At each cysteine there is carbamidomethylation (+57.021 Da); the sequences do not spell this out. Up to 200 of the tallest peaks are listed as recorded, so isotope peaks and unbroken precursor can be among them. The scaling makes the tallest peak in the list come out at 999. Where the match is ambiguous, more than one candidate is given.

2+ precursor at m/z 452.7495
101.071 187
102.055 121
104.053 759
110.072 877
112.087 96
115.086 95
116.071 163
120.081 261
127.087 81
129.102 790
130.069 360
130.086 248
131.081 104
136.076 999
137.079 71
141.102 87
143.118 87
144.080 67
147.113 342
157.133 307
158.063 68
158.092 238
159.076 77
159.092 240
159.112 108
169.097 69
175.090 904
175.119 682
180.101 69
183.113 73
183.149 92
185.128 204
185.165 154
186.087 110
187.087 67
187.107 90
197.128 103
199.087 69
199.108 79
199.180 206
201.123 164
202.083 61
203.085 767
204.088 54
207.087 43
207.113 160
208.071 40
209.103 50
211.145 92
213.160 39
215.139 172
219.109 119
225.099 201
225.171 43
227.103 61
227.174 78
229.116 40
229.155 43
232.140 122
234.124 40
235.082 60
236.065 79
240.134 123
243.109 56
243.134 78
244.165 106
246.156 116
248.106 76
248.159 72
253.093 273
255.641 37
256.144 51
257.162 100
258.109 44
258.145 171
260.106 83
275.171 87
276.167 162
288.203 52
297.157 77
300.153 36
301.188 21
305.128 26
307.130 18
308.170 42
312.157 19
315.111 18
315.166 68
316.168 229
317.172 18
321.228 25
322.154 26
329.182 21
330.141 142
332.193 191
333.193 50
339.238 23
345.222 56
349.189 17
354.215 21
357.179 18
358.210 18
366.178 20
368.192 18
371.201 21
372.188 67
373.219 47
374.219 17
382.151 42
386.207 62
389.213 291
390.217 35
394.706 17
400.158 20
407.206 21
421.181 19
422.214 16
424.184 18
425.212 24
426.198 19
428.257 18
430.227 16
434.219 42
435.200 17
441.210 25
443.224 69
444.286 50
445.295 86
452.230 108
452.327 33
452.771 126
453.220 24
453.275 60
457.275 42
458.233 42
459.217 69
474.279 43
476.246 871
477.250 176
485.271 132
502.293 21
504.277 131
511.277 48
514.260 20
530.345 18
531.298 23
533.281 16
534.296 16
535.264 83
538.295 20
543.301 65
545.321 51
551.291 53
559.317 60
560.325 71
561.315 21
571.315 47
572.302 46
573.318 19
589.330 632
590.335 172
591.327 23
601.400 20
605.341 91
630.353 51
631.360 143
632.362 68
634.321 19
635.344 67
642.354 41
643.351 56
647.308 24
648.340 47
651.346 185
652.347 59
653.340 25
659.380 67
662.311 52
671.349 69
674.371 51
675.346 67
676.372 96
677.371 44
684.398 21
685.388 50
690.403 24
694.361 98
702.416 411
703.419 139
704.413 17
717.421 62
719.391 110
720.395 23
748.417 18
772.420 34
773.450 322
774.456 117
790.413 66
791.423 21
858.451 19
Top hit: MALLSGGQK
Reliability: very high, 99%
Alternative assignments: n/a
Chemical formula: C38H69N11O12S
Monoisotopic mass: 903.4848 Da
Bonds covered: 8 of 8
From protein: GCN20 (NCU04051, Q7RZG5)
Location: 645-653
Species: Neurospora crassa
Order not fixed by the main ion series: none
Peak assignments: 175.090 a2, 476.246 y5, 129.102 y1-H2O, 203.085 b2, 104.053 Imm-M, 589.330 y6, 702.416 y7, 147.113 y1, 773.450 y8, 389.213 y4, 130.086 y1-NH3, 316.168 b3, 332.193 y3, 101.071 Imm-Q, 477.250 y5 M+1, 590.335 y6 M+1, 258.145 y2-NH3, 330.141 int SGGQ, 703.419 y7 M+1, 774.456 y8 M+1, 257.162 y2-H2O, 275.171 y2, 459.217 y5-NH3, 315.166 y3-NH3, 372.188 y4-NH3, 202.083 int SGG, 243.109 int GGQ, 204.088 b2 M+1, 333.193 y3 M+1, 685.388 y7-NH3, 571.315 y6-H2O, 572.302 y6-NH3, 458.233 y5-H2O, 390.217 y4 M+1, 684.398 y7-H2O, 371.201 y4-H2O, 317.172 b3 M+1

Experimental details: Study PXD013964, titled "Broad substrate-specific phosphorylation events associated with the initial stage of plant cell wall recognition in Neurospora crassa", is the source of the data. The specimen is from Neurospora crassa. Sample details: strain: FGSC 2489; genotype: wild type; medium: Vogel's salts, pre-grown on 2% sucrose; treatment: glucomannodextrins; dose: 2 mM; time: 2 minute. The peptides result from digestion with trypsin. Acquired on Q Exactive.